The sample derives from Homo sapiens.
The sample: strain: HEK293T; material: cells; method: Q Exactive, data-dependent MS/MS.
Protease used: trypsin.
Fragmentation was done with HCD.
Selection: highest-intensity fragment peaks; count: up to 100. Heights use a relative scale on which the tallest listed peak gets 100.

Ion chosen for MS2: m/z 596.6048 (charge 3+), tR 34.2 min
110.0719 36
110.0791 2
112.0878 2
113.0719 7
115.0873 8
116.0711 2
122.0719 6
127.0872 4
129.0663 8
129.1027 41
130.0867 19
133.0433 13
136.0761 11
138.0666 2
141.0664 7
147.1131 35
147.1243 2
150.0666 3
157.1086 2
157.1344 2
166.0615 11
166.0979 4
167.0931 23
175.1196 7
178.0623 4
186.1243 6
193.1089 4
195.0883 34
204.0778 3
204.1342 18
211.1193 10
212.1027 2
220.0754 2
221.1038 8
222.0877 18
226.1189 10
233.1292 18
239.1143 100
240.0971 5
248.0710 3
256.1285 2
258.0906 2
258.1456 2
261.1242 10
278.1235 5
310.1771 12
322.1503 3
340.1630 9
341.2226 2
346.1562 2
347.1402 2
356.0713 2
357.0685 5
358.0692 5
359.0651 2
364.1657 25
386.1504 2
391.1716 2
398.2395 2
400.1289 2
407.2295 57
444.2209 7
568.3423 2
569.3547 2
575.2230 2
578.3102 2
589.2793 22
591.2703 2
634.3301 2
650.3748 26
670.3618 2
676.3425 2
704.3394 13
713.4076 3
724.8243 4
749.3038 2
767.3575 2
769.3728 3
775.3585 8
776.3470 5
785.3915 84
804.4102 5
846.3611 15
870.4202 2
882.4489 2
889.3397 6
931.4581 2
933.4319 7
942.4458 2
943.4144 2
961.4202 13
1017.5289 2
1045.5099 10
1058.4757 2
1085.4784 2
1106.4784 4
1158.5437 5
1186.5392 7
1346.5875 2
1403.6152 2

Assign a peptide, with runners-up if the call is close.
THTGERPYPC(cam)PQC(cam)GK (99%)

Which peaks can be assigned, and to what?
110.0719: imm(H)
112.0878: imm(R-NH3)
129.1027: y1-H2O
130.0867: y1-NH3
133.0433: imm(C(cam))
136.0761: imm(Y)
147.1131: y1
186.1243: y2-H2O
204.1342: y2
211.1193: a2
221.1038: b2-H2O
239.1143: b2
322.1503: b3-H2O
340.1630: b3
346.1562: y3-H2O
347.1402: y3-NH3
364.1657: y3
386.1504: internal-C(cam)PQ
444.2209: internal-TGER
589.2793: y5
724.8243: y12(2+)
749.3038: y6
846.3611: y7
942.4458: b8
1106.4784: y9

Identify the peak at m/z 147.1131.
Assignment for m/z 147.1131: y1, i.e. the last residue (K), charge 1+.

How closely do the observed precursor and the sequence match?
From the calculated m/z, 596.6033, an error of +2.6 ppm follows.

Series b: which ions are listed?
b2, b3 and b8.

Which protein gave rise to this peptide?
Zinc finger protein 358 (ZNF358, Q9NW07), residues 284 to 298.